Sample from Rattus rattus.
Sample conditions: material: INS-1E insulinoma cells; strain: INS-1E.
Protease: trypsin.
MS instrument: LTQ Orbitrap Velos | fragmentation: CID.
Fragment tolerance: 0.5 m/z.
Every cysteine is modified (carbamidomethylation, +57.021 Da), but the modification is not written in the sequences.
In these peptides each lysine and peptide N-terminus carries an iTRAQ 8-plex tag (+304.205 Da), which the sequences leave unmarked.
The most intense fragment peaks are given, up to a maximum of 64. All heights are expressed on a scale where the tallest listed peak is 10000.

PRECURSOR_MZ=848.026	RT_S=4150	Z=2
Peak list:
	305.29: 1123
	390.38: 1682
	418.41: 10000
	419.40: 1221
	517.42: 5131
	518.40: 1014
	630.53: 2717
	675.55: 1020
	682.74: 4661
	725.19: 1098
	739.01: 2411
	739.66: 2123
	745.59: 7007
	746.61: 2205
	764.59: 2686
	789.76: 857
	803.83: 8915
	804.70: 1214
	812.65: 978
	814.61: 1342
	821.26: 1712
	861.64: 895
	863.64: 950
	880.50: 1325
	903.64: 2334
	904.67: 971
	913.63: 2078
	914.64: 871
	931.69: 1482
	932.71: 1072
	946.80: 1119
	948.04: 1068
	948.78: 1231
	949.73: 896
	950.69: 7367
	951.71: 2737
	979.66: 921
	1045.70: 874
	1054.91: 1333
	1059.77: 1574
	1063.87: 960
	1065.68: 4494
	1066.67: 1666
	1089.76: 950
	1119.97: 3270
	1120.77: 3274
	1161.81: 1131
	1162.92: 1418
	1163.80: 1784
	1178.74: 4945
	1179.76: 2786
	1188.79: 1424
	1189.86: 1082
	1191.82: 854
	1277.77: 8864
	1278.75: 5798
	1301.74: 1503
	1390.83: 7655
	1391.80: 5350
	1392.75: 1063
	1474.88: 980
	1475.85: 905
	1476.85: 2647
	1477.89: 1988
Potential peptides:
* IVLDSVKLEA: firm
Elemental formula: C63[13C]14H135N17[15N]2O22
Residues the ladder does not order: none
Peak labels:
ion	m/z
a1	390.38
b1	418.41
b1 13C	419.40
b2	517.42
b2 13C	518.40
b3	630.53
b7²⁺	682.74
b8²⁺	739.01
b4	745.59
b4 13C	746.61
y4	764.59
b9²⁺	803.83
b5-H2O	814.61
y5	863.64
a6	903.64
b6-H2O	913.63
b6-H2O 13C	914.64
b6	931.69
b6 13C	932.71
y6	950.69
y6 13C	951.71
y7	1065.68
y7 13C	1066.67
y8	1178.74
y8 13C	1179.76
y9	1277.77
y9 13C	1278.75